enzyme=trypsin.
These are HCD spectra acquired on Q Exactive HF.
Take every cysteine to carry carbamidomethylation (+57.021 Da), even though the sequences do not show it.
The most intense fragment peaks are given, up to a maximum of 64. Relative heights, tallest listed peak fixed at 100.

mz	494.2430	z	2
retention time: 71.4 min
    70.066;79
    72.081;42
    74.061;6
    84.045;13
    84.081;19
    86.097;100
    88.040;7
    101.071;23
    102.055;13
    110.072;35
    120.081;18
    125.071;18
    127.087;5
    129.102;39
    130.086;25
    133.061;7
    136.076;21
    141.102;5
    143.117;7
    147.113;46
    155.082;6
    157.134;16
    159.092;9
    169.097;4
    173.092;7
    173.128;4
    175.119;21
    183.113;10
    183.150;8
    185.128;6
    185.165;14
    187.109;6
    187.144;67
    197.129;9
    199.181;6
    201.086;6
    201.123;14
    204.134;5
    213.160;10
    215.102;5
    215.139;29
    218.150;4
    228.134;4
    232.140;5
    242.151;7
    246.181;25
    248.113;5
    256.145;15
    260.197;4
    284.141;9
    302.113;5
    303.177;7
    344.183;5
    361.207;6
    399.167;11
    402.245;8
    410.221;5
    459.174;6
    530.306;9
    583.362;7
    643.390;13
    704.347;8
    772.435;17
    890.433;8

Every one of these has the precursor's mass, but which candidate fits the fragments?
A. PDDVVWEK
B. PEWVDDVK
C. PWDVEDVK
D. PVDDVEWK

Option C. Number of matched b and y ions: 2 for A, 4 for B, 7 for C and 3 for D.

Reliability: confident
Fragment assignments: {"imm P": 70.066, "imm V": 72.081, "imm E-H2O": 84.045, "imm K-NH3": 84.081, "imm D": 88.040, "imm E": 102.055, "y1-H2O": 129.102, "y1-NH3": 130.086, "y1": 147.113, "imm W": 159.092, "y2": 246.181, "a2": 256.145, "b2": 284.141, "y3-NH3": 344.183, "y3": 361.207, "b3": 399.167, "internal DVED": 459.174, "y6": 704.347, "y7": 890.433}